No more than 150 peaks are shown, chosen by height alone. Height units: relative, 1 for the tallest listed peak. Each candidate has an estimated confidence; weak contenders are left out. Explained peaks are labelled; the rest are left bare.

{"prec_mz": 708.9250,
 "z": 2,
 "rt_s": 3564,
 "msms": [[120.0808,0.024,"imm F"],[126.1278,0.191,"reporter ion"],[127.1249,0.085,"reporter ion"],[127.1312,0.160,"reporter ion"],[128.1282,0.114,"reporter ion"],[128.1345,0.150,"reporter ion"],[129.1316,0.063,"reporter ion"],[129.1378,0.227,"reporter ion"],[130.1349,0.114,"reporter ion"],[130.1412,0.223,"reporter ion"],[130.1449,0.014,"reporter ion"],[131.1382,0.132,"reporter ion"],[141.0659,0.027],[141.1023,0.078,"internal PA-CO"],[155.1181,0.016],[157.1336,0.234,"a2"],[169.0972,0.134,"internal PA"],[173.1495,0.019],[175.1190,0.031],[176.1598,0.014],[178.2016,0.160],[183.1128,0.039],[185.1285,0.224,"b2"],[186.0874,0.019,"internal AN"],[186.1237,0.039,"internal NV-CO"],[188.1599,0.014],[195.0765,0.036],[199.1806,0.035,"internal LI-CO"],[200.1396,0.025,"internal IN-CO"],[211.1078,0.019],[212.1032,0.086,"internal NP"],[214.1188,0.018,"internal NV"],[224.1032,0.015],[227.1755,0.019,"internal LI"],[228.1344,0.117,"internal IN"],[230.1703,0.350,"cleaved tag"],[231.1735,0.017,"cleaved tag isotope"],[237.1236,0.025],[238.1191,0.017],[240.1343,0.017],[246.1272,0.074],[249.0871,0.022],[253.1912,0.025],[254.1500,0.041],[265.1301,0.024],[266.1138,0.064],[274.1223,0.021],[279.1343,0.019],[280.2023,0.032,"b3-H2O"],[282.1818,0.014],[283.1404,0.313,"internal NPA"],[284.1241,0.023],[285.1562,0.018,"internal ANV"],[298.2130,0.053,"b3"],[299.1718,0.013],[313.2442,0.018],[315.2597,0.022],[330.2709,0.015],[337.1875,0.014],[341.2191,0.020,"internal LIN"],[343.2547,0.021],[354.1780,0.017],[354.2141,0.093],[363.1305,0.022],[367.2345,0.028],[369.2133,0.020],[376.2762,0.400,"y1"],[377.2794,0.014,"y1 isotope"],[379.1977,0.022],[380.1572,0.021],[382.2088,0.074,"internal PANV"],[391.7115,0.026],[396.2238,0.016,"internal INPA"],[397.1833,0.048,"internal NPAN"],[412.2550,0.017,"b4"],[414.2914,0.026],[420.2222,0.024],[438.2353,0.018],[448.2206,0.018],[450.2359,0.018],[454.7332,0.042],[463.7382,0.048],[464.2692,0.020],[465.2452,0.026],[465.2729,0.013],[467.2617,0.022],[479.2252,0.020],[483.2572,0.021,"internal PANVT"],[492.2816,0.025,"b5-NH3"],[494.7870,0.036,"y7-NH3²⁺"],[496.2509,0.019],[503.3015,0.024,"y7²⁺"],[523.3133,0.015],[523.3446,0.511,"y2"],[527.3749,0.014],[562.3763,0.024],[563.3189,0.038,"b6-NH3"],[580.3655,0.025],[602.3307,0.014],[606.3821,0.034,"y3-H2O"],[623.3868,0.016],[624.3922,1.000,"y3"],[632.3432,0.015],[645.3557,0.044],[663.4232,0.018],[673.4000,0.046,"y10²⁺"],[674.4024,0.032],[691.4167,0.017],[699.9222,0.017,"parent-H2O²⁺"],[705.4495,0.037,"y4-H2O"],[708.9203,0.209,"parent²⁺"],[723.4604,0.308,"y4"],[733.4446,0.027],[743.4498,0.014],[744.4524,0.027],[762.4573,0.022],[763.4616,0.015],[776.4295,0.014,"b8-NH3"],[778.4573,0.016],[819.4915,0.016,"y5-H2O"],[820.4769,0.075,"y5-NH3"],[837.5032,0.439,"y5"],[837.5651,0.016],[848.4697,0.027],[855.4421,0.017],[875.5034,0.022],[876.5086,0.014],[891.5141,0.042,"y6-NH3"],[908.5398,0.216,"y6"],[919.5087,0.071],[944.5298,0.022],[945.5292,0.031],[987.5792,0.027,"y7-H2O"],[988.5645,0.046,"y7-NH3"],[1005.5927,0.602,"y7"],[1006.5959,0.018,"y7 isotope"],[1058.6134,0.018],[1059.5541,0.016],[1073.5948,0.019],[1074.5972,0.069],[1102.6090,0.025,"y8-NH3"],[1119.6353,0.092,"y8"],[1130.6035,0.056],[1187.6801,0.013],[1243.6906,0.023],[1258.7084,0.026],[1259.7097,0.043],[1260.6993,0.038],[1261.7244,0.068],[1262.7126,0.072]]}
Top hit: ALINPANVTFK(+229.16)
ID confidence: near certain
Elemental formula: C63[13C]4H110N15[15N]O17
Error: +1.1 ppm
Explained intensity: 76%
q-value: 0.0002
Observed mass: 1415.835 Da
Stretches of unproven order: none

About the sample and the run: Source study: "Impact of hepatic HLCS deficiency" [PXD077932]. Biological source: Mus musculus. Recorded for this sample: run type: fraction series; material: liver; genotype: Hlcs floxed; time: 24 h fasted; tmt mix: eGFP-injected control and iCre-injected Hlcs liver knockout; fraction: 6. Digestion enzyme: trypsin. For these measurements the instrument was Orbitrap Fusion Lumos and fragmentation was done by HCD.